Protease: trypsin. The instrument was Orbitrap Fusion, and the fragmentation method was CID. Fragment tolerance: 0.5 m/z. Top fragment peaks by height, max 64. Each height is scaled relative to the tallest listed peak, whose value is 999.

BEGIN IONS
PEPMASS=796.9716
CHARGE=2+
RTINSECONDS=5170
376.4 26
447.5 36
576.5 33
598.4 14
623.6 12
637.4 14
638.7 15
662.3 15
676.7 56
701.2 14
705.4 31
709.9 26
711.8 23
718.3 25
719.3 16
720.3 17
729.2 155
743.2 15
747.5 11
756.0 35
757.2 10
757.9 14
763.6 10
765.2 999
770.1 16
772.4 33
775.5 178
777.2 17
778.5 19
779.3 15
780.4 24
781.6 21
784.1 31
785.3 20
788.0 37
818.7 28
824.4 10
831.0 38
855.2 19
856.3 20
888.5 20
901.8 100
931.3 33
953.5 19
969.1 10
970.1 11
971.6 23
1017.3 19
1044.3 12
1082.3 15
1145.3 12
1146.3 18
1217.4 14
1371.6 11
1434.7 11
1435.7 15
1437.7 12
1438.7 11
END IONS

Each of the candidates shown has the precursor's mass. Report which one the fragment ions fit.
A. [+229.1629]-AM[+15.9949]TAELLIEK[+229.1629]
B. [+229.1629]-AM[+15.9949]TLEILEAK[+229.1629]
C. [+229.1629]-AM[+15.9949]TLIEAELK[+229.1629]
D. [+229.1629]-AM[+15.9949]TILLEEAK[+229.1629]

D ([+229.1629]-AM[+15.9949]TILLEEAK[+229.1629]). Matched b and y ions: 4 for A, 10 for B, 8 for C and 14 for D.

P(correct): 99%
Ions assigned:
376.4 y1
447.5 y2
576.5 y3
705.4 y4
818.7 y5
775.5 b5
888.5 b6
788.0 precursor-H2O^2